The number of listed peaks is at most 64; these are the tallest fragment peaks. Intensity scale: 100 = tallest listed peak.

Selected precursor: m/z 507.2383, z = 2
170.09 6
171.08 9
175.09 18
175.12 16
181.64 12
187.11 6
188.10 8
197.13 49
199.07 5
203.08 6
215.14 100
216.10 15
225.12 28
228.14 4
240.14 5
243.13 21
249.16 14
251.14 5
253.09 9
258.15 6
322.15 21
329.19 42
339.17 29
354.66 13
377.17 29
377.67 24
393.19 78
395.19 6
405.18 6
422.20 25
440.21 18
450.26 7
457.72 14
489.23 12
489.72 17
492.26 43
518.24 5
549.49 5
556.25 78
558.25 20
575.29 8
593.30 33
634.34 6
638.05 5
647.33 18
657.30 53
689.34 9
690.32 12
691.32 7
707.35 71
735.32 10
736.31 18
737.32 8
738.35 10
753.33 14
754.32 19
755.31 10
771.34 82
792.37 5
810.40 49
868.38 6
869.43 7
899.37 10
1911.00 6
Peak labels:
215.14: a2
771.34: y6
393.19: y3
556.25: y4
707.35: y6-CH4SO
657.30: y5
492.26: y4-CH4SO
329.19: y3-CH4SO
593.30: y5-CH4SO
377.17: y6-H2O^2
339.17: b3-H2O
225.12: b2-H2O
377.67: y6-NH3^2
243.13: b2
322.15: y2
754.32: y6-NH3
440.21: b4-H2O
175.12: y1
216.10: internal NT
753.33: y6-H2O
188.10: internal NT-CO
258.15: y2-CH4SO
228.14: internal LN
ID: ELNTYAM(ox)R (secure)
Mods: oxidation on M7 | Formula: C42H68N12O15S | Share of listed intensity explained: 63% | Cleavages seen: 6 of 7 | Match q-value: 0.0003 | Taxon: Saccharomyces cerevisiae | Order not shown by the fragments: E1-L2

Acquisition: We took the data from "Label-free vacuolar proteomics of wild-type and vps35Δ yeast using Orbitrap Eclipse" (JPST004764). organism=Saccharomyces cerevisiae. Experimental condition: strain: BY4741; material: isolated vacuoles; genotype: vps35 deletion; time: stationary phase. Digestion enzyme: trypsin. Fragment spectra were generated by HCD and measured on Orbitrap Eclipse.